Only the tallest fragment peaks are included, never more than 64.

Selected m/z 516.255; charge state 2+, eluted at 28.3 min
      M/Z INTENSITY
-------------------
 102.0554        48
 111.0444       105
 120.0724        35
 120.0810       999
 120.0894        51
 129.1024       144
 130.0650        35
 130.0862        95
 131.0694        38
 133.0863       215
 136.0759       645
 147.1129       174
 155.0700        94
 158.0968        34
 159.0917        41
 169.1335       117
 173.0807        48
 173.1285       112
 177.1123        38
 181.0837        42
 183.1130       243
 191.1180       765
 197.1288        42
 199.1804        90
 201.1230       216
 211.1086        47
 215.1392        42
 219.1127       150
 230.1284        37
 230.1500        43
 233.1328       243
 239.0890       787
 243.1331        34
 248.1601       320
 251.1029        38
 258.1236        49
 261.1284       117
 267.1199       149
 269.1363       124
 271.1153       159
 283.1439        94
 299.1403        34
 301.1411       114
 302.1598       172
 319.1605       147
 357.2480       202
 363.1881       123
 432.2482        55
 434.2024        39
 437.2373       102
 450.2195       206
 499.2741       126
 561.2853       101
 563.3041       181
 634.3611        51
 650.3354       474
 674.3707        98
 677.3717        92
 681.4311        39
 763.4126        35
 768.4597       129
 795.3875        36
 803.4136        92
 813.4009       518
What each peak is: {"y1 +K": 147.1129, "y2 +T": 248.1601, "y3 +D": 363.1881, "y4 +S": 450.2195, "y5 +L": 563.3041, "y6 +S": 650.3354, "y7 +Y": 813.4009, "b2 +AF": 219.1127, "y1-H2O": 129.1024, "y1-NH3": 130.0862, "y2-H2O": 230.1500, "y7-H2O": 795.3875, "a2": 191.1180, "SL-CO internal": 173.1285, "SL-H2O internal": 183.1130, "SL internal": 201.1230, "YS internal": 251.1029, "Imm-F": 120.0810, "Imm-Y": 136.0759}
Leading candidate: AFYSLSDTK
Certainty: secure, 99%
Mods: none | Elemental formula: C47H70N10O16 | Calculated monoisotopic mass: 1030.4971 Da | Bonds covered: 7 of 8 | Protein match: Probable lipid II flippase MurJ (mviN, Q183L8) | Location: 370-378 | Species: Clostridioides difficile | Observed mass: 1030.495 Da

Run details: The sample material stems from Clostridioides difficile 630. Sample details: strain: 630Δerm; genotype: wild type; material: cells; medium: brain heart infusion; treatment: none (control, before nisin); time: 0 min; extract: membrane fraction; method: Q Exactive, top10 DDA. Proteins were proteolysed with trypsin. Precursor fragmentation: HCD.